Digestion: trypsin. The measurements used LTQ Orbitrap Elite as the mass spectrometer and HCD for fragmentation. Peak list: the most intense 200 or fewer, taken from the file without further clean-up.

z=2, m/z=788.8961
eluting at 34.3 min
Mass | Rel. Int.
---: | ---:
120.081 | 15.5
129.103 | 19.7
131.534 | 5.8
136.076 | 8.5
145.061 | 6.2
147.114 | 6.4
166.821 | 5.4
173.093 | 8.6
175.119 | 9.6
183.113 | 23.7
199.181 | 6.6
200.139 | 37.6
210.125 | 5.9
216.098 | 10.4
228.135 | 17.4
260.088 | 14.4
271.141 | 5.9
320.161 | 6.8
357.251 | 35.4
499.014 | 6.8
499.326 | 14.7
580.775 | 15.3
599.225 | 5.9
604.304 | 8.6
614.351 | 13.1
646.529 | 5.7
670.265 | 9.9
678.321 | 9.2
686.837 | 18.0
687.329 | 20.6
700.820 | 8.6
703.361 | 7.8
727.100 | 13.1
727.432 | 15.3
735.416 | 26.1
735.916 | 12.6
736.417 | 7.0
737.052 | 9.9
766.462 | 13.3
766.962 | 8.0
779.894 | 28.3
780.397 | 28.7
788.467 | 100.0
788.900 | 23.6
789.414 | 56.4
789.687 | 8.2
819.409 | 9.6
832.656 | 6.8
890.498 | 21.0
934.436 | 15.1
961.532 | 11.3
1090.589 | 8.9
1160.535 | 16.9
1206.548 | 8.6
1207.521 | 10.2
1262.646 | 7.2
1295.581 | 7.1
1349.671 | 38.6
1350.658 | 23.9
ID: QVSGDEAYLDAAPLK
Chance of being right: 99%
Chemical formula: C69H109N17O25 | Calculated monoisotopic mass: 1575.7781 Da | Explained intensity: 41% | Observed mass: 1575.778 Da | Residues whose order the peaks leave open: Q1-V2, G4-D5, P13-L14
What each peak is:
y1-H2O	129.103
immonium Y	136.076
int. SG	145.061
y1	147.114
a2	200.139
b2-H2O	210.125
b2	228.135
int. SGD	260.088
y3	357.251
y5	499.326
b6-NH3	599.225
y6	614.351
b7-NH3	670.265
y7	727.432
p-H2O++	779.894
p-H2O++ isotope	780.397
p++	788.900
y8	890.498
y9	961.532
y10	1090.589
y12	1262.646
y13	1349.671